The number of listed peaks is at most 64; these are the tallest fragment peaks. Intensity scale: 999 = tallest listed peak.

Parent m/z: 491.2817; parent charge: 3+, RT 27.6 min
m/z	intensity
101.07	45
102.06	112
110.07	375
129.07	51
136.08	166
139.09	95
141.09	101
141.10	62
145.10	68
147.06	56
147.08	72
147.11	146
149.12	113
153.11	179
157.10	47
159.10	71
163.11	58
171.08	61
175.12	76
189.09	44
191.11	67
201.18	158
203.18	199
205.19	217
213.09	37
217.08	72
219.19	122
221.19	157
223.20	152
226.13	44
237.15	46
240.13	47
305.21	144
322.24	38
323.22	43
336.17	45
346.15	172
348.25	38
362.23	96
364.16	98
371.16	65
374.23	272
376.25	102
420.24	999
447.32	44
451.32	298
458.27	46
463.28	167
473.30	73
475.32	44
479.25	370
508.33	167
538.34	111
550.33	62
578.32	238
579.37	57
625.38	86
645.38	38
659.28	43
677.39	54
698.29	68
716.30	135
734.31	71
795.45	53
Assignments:
  451.32 y1
  508.33 y2
  579.37 y3
  795.45 y5
  479.25 b1
  578.32 b2
  677.39 b3
  550.33 a2
  102.06 imm(E)
  305.21 whole tag
Putative peptide: (itraq8)-C(pam)VVSEAGK(itraq8)
Estimated probability: 0.90
Not ruled out: none close
Elemental formula: C49[13C]14H110N16[15N]2O19S
Theoretical neutral mass: 1470.8326 Da
Precursor error: -6.3 ppm
Bonds covered: 6 of 7
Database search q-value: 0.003
Organism: Capra hircus

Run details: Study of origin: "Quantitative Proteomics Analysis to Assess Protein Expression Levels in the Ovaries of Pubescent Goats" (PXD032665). Source species: Capra hircus. Sample details: strain: Anhui white goat; material: ovary; itraq mix: prepubertal and pubertal ovaries. Digestion was done with trypsin. Which instrument? Q Exactive HF.